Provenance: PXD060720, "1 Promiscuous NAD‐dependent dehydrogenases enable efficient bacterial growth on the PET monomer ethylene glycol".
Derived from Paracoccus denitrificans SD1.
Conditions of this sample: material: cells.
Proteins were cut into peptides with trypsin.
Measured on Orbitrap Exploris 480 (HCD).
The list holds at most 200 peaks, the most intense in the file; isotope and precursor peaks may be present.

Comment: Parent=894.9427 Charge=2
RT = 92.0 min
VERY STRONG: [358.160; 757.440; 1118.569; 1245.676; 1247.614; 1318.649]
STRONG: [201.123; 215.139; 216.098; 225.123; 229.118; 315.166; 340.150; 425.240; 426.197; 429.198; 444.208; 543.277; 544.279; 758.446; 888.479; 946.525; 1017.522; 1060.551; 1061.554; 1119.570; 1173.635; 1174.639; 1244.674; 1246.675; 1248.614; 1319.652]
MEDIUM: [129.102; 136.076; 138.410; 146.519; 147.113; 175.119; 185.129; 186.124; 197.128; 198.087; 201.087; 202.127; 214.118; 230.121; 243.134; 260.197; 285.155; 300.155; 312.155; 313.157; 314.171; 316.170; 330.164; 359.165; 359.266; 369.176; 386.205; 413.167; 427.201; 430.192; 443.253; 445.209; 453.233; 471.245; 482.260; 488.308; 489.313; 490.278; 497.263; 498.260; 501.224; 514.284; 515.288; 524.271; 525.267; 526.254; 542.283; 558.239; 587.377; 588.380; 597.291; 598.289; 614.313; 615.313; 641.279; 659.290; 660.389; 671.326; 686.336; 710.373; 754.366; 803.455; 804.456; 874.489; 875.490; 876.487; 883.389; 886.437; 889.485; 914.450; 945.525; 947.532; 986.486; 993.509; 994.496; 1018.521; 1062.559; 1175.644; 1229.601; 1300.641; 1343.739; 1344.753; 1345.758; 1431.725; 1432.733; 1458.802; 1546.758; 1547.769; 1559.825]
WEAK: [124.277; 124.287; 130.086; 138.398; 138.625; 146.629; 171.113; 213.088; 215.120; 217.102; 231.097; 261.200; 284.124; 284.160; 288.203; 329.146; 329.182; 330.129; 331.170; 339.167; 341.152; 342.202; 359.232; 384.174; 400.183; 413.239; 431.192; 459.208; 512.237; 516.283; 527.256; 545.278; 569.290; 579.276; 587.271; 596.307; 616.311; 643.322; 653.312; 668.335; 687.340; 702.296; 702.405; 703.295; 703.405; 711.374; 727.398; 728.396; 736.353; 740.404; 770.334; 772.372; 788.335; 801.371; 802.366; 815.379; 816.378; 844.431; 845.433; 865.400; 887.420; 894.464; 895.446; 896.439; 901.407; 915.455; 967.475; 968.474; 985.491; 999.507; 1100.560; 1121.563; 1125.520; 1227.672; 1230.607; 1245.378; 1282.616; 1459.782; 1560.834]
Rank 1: ELDIAETEMPGLMALR (0.99)
Modified residues: none | Backbone bonds with an ion: 12 of 15 | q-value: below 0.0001 | From protein: Adenosylhomocysteinase (ahcY, A1B5H5) | Neutral mass: 1787.871 Da
Labelled peaks: 171.113: GL internal; 175.119: y1; 185.129: IA internal; 201.087: AE internal; 213.088: ET-H2O internal; 215.139: a2; 225.123: b2-H2O; 231.097: ET internal; 243.134: b2; 288.203: y2; 300.155: DIA internal; 314.171: IAE internal; 316.170: LMA internal; 330.164: a3; 331.170: a3 isotope; 340.150: b3-H2O; 341.152: b3-H2O isotope; 342.202: LDI internal; 358.160: b3; 359.165: b3 isotope; 413.239: LDIA internal; 429.198: DIAE internal; 443.253: a4; 453.233: b4-H2O; 471.245: b4; 490.278: y4; 514.284: a5; 524.271: b5-H2O; 542.283: b5; 653.312: b6-H2O; 660.389: y6; 671.326: b6; 754.366: b7-H2O; 757.440: y7; 758.446: y7 isotope; 772.372: b7; 886.437: precursor-NH3 2+; 888.479: y8; 889.485: y8 isotope; 901.407: b8; 999.507: y9-H2O; 1017.522: y9; 1018.521: y9 isotope; 1100.560: y10-H2O; 1118.569: y10; 1119.570: y10 isotope; 1229.601: y11-H2O; 1230.607: y11-H2O isotope; 1247.614: y11; 1248.614: y11 isotope; 1300.641: y12-H2O; 1318.649: y12; 1319.652: y12 isotope; 1431.725: y13; 1432.733: y13 isotope; 1546.758: y14; 1547.769: y14 isotope
Probably co-isolated: DITNVALDAATDVEVLK [z=2] - 147.113: y1; 229.118: b2; 260.197: y2; 359.266: y3; 444.208: b4; 488.308: y4; 543.277: b5; 587.377: y5; 614.313: b6; 702.405: y6; 727.398: b7; 803.455: y7; 874.489: y8; 945.525: y9; 1060.551: y10; 1173.635: y11; 1244.674: y12; 1343.739: y13